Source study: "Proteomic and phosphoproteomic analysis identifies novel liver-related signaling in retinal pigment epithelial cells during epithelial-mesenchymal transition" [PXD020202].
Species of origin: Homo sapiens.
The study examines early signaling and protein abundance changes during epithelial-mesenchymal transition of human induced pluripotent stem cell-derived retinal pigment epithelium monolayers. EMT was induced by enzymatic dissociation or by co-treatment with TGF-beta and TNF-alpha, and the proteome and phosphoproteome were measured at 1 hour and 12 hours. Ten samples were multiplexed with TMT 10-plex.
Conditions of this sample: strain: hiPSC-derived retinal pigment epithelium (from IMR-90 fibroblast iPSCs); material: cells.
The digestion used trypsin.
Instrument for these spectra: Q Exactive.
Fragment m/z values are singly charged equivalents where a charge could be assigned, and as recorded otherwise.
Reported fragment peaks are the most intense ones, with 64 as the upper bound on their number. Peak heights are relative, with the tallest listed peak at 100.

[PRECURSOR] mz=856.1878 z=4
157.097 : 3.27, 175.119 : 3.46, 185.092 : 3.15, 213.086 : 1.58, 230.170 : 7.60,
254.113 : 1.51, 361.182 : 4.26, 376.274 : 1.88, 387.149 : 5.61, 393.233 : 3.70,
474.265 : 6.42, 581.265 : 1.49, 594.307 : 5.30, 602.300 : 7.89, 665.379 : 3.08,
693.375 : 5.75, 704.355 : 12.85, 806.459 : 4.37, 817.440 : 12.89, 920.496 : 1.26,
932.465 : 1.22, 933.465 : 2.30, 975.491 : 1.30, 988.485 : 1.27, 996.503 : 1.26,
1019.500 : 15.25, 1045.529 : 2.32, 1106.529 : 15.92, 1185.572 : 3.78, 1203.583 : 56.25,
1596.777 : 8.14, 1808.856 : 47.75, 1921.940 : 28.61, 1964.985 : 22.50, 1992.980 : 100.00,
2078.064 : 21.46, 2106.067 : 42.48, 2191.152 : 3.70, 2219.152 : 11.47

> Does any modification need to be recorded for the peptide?
Yes. Modification(s): a TMT 6/10/11-plex tag on the N-terminus, carbamidomethylation on C8 and carbamidomethylation on C9.

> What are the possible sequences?
(+229.16)-YNSVLNSC(+57.02)C(+57.02)LRPDLAILPSSDLTEIGER
Reliability: 0.99

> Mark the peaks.
b15 at 1992.980, y11 at 1203.583, b13 at 1808.856, b16 at 2106.067, b14 at 1921.940, a15 at 1964.985, a16 at 2078.064, y10 at 1106.529, y9 at 1019.500, y7 at 817.440, y6 at 704.355, b17 at 2219.152, b11 at 1596.777, y11(2+) at 602.300, tag ion at 230.170, y4 at 474.265, b4 at 693.375, int PSSD at 387.149, b3 at 594.307, b5 at 806.459, y3 at 361.182, y11-18 at 1185.572, a17 at 2191.152, b1 at 393.233, y1 at 175.119, int PS-28 at 157.097, int PS at 185.092, a4 at 665.379, int PD at 213.086, b15-17(2+) at 988.485, b6 at 920.496, y8 at 932.465

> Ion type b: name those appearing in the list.
b1, b3, b4, b5, b6, b11, b13, b14, b15, b16 and b17.

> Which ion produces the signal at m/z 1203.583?
The ion y11 accounts for m/z 1203.583: the last 11 residues (PSSDLTEIGER), charge 1+.

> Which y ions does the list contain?
y1, y3, y4, y6, y7, y8, y9, y10 and y11.

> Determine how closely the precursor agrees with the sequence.
With a calculated m/z of 856.1878, the error comes to 0.0 ppm.